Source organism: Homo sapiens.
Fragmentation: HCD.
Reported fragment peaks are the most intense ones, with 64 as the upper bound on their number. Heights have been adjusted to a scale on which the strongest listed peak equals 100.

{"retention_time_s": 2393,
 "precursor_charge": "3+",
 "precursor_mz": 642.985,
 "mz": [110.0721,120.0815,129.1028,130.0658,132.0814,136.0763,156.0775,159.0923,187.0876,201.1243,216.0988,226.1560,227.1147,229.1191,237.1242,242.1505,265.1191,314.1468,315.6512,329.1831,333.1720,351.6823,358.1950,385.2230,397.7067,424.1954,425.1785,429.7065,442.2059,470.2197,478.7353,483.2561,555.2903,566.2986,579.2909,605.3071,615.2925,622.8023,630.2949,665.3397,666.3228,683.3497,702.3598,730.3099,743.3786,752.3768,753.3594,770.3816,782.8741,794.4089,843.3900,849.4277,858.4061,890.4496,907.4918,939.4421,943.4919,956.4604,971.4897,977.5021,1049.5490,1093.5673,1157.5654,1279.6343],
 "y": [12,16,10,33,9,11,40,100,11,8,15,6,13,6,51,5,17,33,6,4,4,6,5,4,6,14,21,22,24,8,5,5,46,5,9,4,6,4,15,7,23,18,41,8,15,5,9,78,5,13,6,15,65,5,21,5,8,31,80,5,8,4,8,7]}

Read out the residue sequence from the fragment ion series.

The precursor sits at m/z 642.985 with charge 3+, so the neutral mass is 1925.933 Da.

The y series goes from the C-terminus, and its starting value is water plus a proton (19.018):
y1 156.0775: +137.0597 = H
y2 227.1147: +71.0372 = A
y3 314.1468: +87.0321 = S
y4 442.2059: +128.0591 = Q
y5 555.2903: +113.0844 = L/I
y6 683.3497: +128.0594 = Q
y7 770.3816: +87.0319 = S
y8 956.4604: +186.0788 = W
Last y ion to whole peptide (MH+): 970.48 = a gap that this step does not resolve

b ladder from the N-terminus, baseline proton = 1.007:
b2 226.1560: +225.1487 = possibly K + P (order not shown)
b4 483.2561: +257.1001 = possibly A + W, or C(+57.02) + P, or E + Q (order not shown)
b5 630.2949: +147.0388 = M(+15.99)
b6 743.3786: +113.0837 = L/I
b7 858.4061: +115.0275 = D
b8 971.4897: +113.0836 = L/I
b9 1157.5654: +186.0757 = W

The steps fix [225.1487][257.1001]M(ox)LDLWSQLQSAH, where a mass stands for residues that they leave open. Mass does not tell L from I, so L stands for either.

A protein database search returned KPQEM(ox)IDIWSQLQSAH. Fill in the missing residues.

KP weighs 225.148, for the gap of 225.1487.
QE weighs 257.101, for the gap of 257.1001.
The peptide's calculated mass is 1925.931 Da.

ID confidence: 0.99
Labelled peaks:
- imm(H), 110.0721
- y1, 156.0775
- imm(W), 159.0923
- internal ID-CO, 201.1243
- internal SQ, 216.0988
- b2, 226.1560
- y2, 227.1147
- internal ID, 229.1191
- internal QL, 242.1505
- y3, 314.1468
- b5(2+), 315.6512
- internal SQL, 329.1831
- y6-H2O(2+), 333.1720
- y4-H2O, 424.1954
- y4-NH3, 425.1785
- b7(2+), 429.7065
- y4, 442.2059
- y8-NH3(2+), 470.2197
- y8(2+), 478.7353
- b4, 483.2561
- y5, 555.2903
- b5-CH4SO, 566.2986
- b9(2+), 579.2909
- b10(2+), 622.8023
- b5, 630.2949
- y6-H2O, 665.3397
- y6-NH3, 666.3228
- y6, 683.3497
- internal PQEM(ox)ID, 730.3099
- b6, 743.3786
- y7-H2O, 752.3768
- y7-NH3, 753.3594
- y7, 770.3816
- b7-CH4SO, 794.4089
- b7, 858.4061
- b8-CH4SO, 907.4918
- y8-NH3, 939.4421
- a8, 943.4919
- y8, 956.4604
- b8, 971.4897
- b9-CH4SO, 1093.5673
- b9, 1157.5654